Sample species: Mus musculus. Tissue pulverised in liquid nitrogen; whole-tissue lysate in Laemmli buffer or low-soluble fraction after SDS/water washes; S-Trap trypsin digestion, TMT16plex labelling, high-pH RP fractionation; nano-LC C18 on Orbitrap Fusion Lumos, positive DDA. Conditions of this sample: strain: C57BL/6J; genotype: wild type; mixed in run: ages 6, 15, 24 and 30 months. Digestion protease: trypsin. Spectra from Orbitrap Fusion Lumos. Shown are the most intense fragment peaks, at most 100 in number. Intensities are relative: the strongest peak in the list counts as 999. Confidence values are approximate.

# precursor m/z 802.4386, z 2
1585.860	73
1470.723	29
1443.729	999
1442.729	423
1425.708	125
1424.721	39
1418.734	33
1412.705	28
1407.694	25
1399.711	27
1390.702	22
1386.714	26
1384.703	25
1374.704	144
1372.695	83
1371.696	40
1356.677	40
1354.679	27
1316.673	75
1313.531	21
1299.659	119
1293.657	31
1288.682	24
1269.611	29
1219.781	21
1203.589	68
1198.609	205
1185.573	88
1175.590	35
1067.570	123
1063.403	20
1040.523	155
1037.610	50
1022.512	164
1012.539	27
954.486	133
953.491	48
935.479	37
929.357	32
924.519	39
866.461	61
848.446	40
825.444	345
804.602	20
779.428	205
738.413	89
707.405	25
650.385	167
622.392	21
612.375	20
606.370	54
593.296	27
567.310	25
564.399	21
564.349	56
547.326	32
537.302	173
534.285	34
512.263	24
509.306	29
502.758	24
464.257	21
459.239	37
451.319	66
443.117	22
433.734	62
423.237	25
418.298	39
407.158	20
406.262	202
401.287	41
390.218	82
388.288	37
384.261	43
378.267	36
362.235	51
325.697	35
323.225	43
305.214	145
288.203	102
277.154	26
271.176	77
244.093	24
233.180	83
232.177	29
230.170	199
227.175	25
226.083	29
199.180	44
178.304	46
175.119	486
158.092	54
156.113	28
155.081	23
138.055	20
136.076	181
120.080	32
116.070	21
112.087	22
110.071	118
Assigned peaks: y(1) at 175.119, y(2) at 288.203, y(3) at 401.287, y(4) at 564.349, y(6) at 738.413, y(7) at 825.444, y(8) at 954.486, y(9) at 1067.570, y(9)²⁺ at 534.285, y(10) at 1198.609, b(1) at 406.262, b(2) at 537.302, b(3) at 650.385, b(4) at 779.428, b(5) at 866.461, b(6) at 953.491, b(7) at 1040.523, b(8) at 1203.589, b(9) at 1316.673, y(1)-NH3 at 158.092, y(2)-NH3 at 271.176, y(3)-NH3 at 384.261, y(4)-NH3 at 547.326, b(5)-H2O at 848.446, b(6)-H2O at 935.479, b(7)-H2O at 1022.512, b(8)-H2O at 1185.573, a(1) at 378.267, a(2) at 509.306, a(3) at 622.392, a(8) at 1175.590, a(9) at 1288.682, internal-LI-CO at 199.180, internal-LI at 227.175, internal-YL at 277.154, imm R-NH3 at 112.087, imm Y at 136.076, intact tag at 305.214
Putative peptide: [TMTpro]-TMLESSSYLIR
Match probability: 99%
PTMs: a TMTpro tag on the N-terminus
Chemical formula: C64[13C]7H119N15[15N]2O22S
Matched intensity: 49%
From protein: Talin-2 (Tln2, Q71LX4)
Organism: Mus musculus
Neutral mass: 1602.863 Da